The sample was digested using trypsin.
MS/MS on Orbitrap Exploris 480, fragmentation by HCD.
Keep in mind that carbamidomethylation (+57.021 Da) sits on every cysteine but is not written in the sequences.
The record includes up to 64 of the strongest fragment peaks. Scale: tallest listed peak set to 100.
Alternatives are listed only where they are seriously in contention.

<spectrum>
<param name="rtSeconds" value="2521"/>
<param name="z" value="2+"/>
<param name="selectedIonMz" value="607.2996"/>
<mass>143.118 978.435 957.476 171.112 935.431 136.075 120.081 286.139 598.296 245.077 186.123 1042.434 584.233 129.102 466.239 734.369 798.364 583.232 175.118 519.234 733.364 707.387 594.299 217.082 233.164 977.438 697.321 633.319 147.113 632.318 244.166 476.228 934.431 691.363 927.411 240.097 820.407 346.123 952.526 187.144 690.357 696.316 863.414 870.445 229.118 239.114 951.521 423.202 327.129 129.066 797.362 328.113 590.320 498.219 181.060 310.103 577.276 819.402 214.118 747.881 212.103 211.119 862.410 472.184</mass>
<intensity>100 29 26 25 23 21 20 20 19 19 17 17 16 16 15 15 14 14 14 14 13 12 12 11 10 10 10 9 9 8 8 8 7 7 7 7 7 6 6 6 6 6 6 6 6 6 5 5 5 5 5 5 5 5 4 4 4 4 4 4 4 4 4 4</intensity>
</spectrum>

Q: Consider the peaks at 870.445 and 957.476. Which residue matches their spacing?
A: Spacing 87.031 -> serine (S), residue mass 87.032.

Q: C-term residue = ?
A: Arginine [R].

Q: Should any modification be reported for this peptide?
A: No reportable modification.

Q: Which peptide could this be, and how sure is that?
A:
  QQSYLQGFSR (99%)

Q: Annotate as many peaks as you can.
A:
y1	175.118
y4	466.239
y5	594.299
y6	707.387
y7	870.445
y8	957.476
y5-NH3	577.276
y6-NH3	690.357
b2-H2O	239.114
b2-NH3	240.097
b3-NH3	327.129
b8-H2O	934.431
b8-NH3	935.431
parent-H2O 2+	598.296
immonium F	120.081
immonium Y	136.075

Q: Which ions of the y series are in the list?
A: y1, y4, y5, y6, y7 and y8.